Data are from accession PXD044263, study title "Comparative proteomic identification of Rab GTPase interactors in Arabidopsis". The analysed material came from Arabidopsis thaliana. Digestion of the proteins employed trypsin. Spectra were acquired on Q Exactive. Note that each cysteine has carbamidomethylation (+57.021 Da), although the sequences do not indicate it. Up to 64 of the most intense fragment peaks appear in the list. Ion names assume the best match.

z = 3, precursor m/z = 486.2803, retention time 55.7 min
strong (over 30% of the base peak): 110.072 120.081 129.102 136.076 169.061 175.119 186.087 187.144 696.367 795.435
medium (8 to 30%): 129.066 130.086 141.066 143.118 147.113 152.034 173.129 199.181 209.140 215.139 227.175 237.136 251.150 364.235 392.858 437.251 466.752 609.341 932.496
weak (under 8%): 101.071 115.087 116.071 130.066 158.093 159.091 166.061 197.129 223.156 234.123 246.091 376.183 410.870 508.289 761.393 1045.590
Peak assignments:
101.071 imm(Q)
110.072 imm(H)
136.076 imm(Y)
158.093 a2
169.061 b2-NH3
175.119 y1
186.087 b2
199.181 internal LL-CO
209.140 internal HV-CO
223.156 internal LH-CO
227.175 internal LL
237.136 internal HV
251.150 internal LH
364.235 internal LLH
437.251 y3
466.752 y8^2
508.289 y4
609.341 y5
696.367 y6
795.435 y7
932.496 y8
1045.590 y9
Proposed sequence: GQLLLHVSTAYVR
Confidence: 99%
Precursor mass error: -0.5 ppm
Matched intensity: 65%
Bonds covered: 9 of 12
Protein match: Probable fatty acyl-CoA reductase 4 (FAR4, Q9LXN3)
Observed mass: 1455.819 Da